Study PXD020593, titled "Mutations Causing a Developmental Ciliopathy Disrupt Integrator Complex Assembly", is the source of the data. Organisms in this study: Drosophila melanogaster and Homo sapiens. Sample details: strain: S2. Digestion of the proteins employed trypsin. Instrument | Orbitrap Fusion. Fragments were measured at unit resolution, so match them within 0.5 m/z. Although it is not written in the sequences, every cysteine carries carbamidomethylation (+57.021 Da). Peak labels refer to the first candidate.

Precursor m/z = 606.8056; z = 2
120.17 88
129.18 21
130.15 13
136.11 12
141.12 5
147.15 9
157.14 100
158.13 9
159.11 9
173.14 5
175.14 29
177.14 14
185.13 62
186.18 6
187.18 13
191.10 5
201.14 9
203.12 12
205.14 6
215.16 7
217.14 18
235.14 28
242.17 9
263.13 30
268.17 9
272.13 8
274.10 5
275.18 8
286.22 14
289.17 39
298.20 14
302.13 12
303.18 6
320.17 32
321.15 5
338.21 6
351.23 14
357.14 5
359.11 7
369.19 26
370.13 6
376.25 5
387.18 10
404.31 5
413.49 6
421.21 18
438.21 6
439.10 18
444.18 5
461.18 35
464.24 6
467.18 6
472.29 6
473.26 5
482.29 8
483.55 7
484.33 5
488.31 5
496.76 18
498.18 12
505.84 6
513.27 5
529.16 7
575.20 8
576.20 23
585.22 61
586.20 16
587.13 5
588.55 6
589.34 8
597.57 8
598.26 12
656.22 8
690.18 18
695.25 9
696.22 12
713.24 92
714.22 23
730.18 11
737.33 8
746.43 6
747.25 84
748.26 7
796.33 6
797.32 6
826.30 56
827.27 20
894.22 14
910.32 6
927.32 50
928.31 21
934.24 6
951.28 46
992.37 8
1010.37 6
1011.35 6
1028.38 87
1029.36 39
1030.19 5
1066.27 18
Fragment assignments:
175.14 y1 +R
338.21 y2 +Y
498.18 y3 +C
585.22 y4 +S
713.24 y5 +Q
357.14 y5(2+)
826.30 y6 +L
927.32 y7 +T
464.24 y7(2+)
1028.38 y8 +T
185.13 b2 +AI
286.22 b3 +T
387.18 b4 +T
320.17 y2-H2O
695.25 y5-H2O
696.22 y5-NH3
910.32 y7-NH3
1011.35 y8-NH3
268.17 b3-H2O
369.19 b4-H2O
482.29 b5-H2O
157.14 a2
359.11 a4
472.29 a5
136.11 imm Y
586.20 y4 M+1
714.22 y5 M+1
827.27 y6 M+1
928.31 y7 M+1
1029.36 y8 M+1
Candidates, best first:
* AITTLQSCYR (prob. 0.99)
Molecular formula: C51H85N15O17S | Monoisotopic mass: 1211.5969 Da | Matched intensity: 48% | Bonds covered: 8 of 9 | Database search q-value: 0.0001 | Protein match: Replication factor C subunit 2 (Rfc37, Q9VX15) | Measured neutral mass: 1211.597 Da | Order not fixed by the main ion series: A1-I2